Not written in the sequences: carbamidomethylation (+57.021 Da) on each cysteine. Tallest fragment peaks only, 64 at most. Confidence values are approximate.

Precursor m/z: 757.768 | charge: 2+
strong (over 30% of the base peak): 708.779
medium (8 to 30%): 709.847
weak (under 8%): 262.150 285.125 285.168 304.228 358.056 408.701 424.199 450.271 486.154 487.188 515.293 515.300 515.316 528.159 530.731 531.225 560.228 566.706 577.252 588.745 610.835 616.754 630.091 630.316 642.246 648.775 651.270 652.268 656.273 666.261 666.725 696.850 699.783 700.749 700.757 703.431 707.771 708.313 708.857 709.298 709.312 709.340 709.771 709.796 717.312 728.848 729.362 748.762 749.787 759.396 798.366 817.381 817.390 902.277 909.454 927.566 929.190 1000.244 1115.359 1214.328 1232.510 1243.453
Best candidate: DS(ph)GDEDGEDPDKR (confidence 70%) or another sequence or form (confidence 30%)
Peak annotations: {"408.701": "y7^2", "486.154": "b5-H3PO4", "515.293": "y4", "530.731": "y9^2", "616.754": "y11^2", "630.316": "y5", "651.270": "y12-H3PO4^2", "708.779": "parent-H3PO4^2", "748.762": "parent-H2O^2", "798.366": "y7-H2O", "902.277": "b9-H3PO4", "1000.244": "b9", "1232.510": "y11"}

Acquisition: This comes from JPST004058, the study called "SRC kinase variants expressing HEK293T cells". The sample material stems from Homo sapiens. Recorded for this sample: strain: HEK293T; material: cell lysate; extract: TiO2 phosphopeptide enrichment. Digestion was done with trypsin.